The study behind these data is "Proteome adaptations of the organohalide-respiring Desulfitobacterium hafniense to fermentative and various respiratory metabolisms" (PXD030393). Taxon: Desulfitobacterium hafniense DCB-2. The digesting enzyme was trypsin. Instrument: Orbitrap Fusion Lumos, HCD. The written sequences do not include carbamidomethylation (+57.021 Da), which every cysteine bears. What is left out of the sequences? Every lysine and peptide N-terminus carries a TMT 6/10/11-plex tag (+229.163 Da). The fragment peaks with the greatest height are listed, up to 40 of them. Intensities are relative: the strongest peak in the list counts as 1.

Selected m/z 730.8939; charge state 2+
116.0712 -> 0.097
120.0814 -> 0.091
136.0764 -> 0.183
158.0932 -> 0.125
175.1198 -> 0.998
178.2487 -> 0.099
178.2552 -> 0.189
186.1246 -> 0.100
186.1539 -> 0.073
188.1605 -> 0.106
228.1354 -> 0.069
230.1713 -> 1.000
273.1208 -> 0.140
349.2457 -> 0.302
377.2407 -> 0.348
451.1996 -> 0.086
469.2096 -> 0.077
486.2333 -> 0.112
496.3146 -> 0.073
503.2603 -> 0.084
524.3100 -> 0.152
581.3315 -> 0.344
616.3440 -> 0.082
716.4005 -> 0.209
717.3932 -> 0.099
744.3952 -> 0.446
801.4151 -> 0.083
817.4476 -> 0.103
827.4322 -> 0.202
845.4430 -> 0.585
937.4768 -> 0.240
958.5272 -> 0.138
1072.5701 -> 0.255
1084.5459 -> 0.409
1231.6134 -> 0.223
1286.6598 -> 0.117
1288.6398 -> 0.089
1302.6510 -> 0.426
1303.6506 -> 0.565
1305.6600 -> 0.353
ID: FFGYTINVDR (confidence 99%)
Modifications: only the fixed ones
Elemental formula: C66[13C]4H102N15[15N]O18
Calculated monoisotopic mass: 1459.7663 Da
Mass error: +4.8 ppm
Explained intensity: 74%
Bond coverage: 8 of 9
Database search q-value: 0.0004
Protein: Stage 0 sporulation protein A homolog (Dhaf_3481, B8FQ38)
Protein positions: 241-250
Residues whose order the peaks leave open: V8-D9
What each peak is:
116.0712 -> 0.097 = ?
120.0814 -> 0.091 = imm(F)
136.0764 -> 0.183 = imm(Y)
158.0932 -> 0.125 = y1-17
175.1198 -> 0.998 = y1
178.2487 -> 0.099 = ?
178.2552 -> 0.189 = ?
186.1246 -> 0.100 = ?
186.1539 -> 0.073 = ?
188.1605 -> 0.106 = ?
228.1354 -> 0.069 = int(IN)
230.1713 -> 1.000 = cleaved tag
273.1208 -> 0.140 = y2-17
349.2457 -> 0.302 = a1
377.2407 -> 0.348 = b1
451.1996 -> 0.086 = ?
469.2096 -> 0.077 = int(FGYT)
486.2333 -> 0.112 = y4-17
496.3146 -> 0.073 = a2
503.2603 -> 0.084 = y4
524.3100 -> 0.152 = b2
581.3315 -> 0.344 = b3
616.3440 -> 0.082 = y5
716.4005 -> 0.209 = a4
717.3932 -> 0.099 = y6
744.3952 -> 0.446 = b4
801.4151 -> 0.083 = ?
817.4476 -> 0.103 = a5
827.4322 -> 0.202 = b5-18
845.4430 -> 0.585 = b5
937.4768 -> 0.240 = y8
958.5272 -> 0.138 = b6
1072.5701 -> 0.255 = b7
1084.5459 -> 0.409 = y9
1231.6134 -> 0.223 = ?
1286.6598 -> 0.117 = b9
1288.6398 -> 0.089 = ?
1302.6510 -> 0.426 = ?
1303.6506 -> 0.565 = ?
1305.6600 -> 0.353 = ?